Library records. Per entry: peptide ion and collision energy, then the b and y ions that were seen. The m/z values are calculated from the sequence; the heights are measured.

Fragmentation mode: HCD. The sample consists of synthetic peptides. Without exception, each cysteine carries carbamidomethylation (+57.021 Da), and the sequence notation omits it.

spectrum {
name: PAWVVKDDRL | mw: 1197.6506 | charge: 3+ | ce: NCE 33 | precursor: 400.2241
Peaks
169.097: 360 = b2, 288.203: 390 = y2,
323.680: 120 = y5²⁺, 355.176: 860 = b3,
373.214: 110 = y6²⁺, 403.230: 910 = y3,
422.748: 150 = y7²⁺, 454.245: 350 = b4,
515.788: 150 = y8²⁺, 518.257: 1000 = y4,
551.306: 220 = y9²⁺, 646.352: 870 = y5,
745.420: 830 = y6, 844.489: 520 = y7,
1030.568: 20 = y8
}

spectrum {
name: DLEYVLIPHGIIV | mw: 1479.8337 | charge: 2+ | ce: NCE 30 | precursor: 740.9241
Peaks
118.086: 30 = y1, 229.118: 570 = b2,
231.170: 130 = y2, 358.161: 860 = b3,
521.224: 430 = b4, 538.335: 130 = y5,
620.293: 320 = b5, 635.388: 1000 = y6,
733.377: 170 = b6, 748.472: 410 = y7,
846.461: 40 = b7, 861.556: 410 = y8,
960.624: 260 = y9, 1123.687: 220 = y10,
1250.678: 50 = b11, 1252.730: 40 = y11
}

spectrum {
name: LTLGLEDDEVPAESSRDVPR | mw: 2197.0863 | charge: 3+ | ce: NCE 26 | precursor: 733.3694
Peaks
215.139: 180 = b2, 371.240: 60 = y3,
385.245: 120 = b4, 408.720: 20 = y7²⁺,
498.329: 50 = b5, 557.286: 230 = y10²⁺,
606.820: 90 = y11²⁺, 627.371: 20 = b6,
671.341: 160 = y12²⁺, 728.855: 180 = y13²⁺,
786.368: 510 = y14²⁺, 850.890: 900 = y15²⁺,
907.432: 270 = y16²⁺, 935.943: 1000 = y17²⁺,
992.485: 450 = y18²⁺, 1043.008: 90 = y19²⁺,
1085.536: 20 = b10
}

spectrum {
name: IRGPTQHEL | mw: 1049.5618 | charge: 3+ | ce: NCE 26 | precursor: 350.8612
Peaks
132.102: 200 = y1, 135.600: 20 = b2²⁺,
164.111: 110 = b3²⁺, 212.637: 20 = b4²⁺,
261.145: 40 = y2, 263.161: 110 = b5²⁺,
270.192: 240 = b2, 327.214: 1000 = b3,
362.685: 40 = y6²⁺, 395.720: 220 = b7²⁺,
398.203: 490 = y3, 460.241: 830 = b8²⁺,
469.246: 650 = y8²⁺, 525.314: 100 = b5,
526.262: 220 = y4, 627.310: 280 = y5,
653.373: 320 = b6, 781.384: 10 = y7,
790.432: 30 = b7
}

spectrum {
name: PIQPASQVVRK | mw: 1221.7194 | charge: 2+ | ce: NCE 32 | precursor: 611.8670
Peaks
147.113: 20 = y1, 211.144: 250 = b2,
303.214: 20 = y2, 339.203: 430 = b3,
402.282: 20 = y3, 436.255: 10 = b4,
442.769: 60 = y8²⁺, 501.351: 20 = y4,
506.799: 80 = y9²⁺, 507.293: 50 = b5,
563.341: 20 = y10²⁺, 629.409: 20 = y5,
716.441: 40 = y6, 787.478: 50 = y7,
884.531: 1000 = y8, 1012.590: 210 = y9,
1125.674: 20 = y10
}

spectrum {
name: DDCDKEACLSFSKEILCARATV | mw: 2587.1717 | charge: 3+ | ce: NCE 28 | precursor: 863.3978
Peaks
219.134: 40 = y2, 231.061: 130 = b2,
391.092: 170 = b3, 446.272: 110 = y4,
497.666: 80 = b8²⁺, 506.119: 170 = b4,
517.309: 210 = y5, 580.826: 300 = y10²⁺,
597.724: 70 = b10²⁺, 624.342: 260 = y11²⁺,
634.214: 60 = b5, 677.340: 710 = y6,
697.877: 180 = y12²⁺, 714.774: 50 = b12²⁺,
741.393: 190 = y13²⁺, 763.256: 210 = b6,
790.424: 1000 = y7, 797.935: 120 = y14²⁺,
843.343: 680 = b14²⁺, 877.950: 240 = y15²⁺,
899.885: 220 = b15²⁺, 903.508: 670 = y8,
913.469: 420 = y16²⁺, 956.427: 110 = b16²⁺,
977.990: 510 = y17²⁺, 994.324: 180 = b8,
1032.551: 780 = y9, 1042.037: 260 = y18²⁺,
1099.551: 240 = y19²⁺, 1107.408: 110 = b9,
1160.646: 180 = y10, 1194.440: 100 = b10,
1247.678: 210 = y11, 1341.509: 70 = b11
}

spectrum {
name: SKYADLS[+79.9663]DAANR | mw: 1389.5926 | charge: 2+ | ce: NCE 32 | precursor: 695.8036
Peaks
175.119: 210 = y1, 216.134: 1000 = b2,
289.162: 80 = y2, 360.199: 120 = y3,
379.198: 540 = b3, 431.236: 530 = y4,
450.235: 190 = b4, 546.263: 200 = y5,
565.262: 230 = b5, 652.288: 80 = y11²⁺,
678.346: 70 = b6, 713.261: 170 = y6,
826.345: 130 = y7, 941.372: 160 = y8,
1012.410: 210 = y9, 1175.473: 300 = y10
}